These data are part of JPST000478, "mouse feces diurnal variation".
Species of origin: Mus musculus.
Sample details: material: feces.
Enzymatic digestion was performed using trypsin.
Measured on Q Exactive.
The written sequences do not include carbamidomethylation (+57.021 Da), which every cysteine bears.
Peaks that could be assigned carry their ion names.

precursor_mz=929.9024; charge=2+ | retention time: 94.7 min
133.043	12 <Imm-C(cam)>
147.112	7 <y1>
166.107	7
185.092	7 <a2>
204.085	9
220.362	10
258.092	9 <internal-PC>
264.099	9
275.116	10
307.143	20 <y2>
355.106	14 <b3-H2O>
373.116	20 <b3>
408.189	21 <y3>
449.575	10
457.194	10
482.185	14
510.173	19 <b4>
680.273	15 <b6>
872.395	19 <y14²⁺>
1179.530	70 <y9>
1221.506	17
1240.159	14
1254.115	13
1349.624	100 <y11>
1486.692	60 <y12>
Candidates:
  DPCHGITCRPQETCK - 0.99
Modified residues: only the fixed ones | Monoisotopic mass: 1857.7920 Da | Explained intensity: 76% | Bond coverage: 7 of 14 | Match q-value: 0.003 | Source protein: Mucin-2 (Fcgbp, E9Q9C6) | Residues: 1223-1237 | Organism: Mus musculus | Residues the ladder does not order: P2-C3, G5-I6, T7-E12